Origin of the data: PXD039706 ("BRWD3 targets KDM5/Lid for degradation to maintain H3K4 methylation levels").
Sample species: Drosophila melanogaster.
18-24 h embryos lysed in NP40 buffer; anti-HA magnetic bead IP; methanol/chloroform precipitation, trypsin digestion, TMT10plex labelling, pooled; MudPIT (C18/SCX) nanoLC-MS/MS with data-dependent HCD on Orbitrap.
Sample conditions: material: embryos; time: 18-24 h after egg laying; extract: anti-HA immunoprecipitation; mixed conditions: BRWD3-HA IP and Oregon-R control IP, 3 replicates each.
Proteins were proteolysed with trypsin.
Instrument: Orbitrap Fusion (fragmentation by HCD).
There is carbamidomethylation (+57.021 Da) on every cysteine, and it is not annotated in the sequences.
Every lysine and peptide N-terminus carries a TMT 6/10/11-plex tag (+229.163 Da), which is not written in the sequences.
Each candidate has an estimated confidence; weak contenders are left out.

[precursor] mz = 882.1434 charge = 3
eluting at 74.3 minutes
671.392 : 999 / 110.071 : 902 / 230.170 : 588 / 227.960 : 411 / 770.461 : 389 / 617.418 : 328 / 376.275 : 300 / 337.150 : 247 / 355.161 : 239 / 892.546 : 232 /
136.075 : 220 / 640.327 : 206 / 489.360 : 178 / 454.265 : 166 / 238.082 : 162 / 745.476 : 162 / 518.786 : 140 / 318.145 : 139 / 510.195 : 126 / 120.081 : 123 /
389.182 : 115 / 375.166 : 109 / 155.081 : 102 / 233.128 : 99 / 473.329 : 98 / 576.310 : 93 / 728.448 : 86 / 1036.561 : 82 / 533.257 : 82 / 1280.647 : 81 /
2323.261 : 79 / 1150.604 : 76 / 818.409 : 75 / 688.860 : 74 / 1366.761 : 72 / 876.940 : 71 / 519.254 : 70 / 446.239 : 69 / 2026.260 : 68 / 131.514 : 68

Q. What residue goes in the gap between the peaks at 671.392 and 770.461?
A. With a residue mass of 99.068, valine (V) matches the gap of 99.069.

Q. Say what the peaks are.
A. 376.275 = y1, 489.360 = y2, 617.418 = y4, 745.476 = y5, 892.546 = y6, 671.392 = b5, 770.461 = b6, 454.265 = b7 2+, 1036.561 = b8, 518.786 = b8 2+, 1150.604 = b9, 640.327 = b10 2+, 688.860 = b11 2+, 876.940 = b14 2+, 728.448 = y5-NH3, 818.409 = b13-H2O 2+, 375.166 = int. PYN, 510.195 = int. HENE, 110.071 = immonium H, 120.081 = immonium F, 136.075 = immonium Y, 230.170 = tag ion

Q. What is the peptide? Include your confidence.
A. AAALDVHENEPYNVFQGALK (confidence 99%)

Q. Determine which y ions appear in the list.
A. y1, y2, y4, y5 and y6.

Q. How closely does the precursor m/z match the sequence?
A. The calculated value is m/z 882.1427, and the resulting error is +0.8 ppm.

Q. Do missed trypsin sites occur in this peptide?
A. None.

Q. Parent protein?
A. C-terminal-binding protein (CtBP, O46036), residues 286 to 305.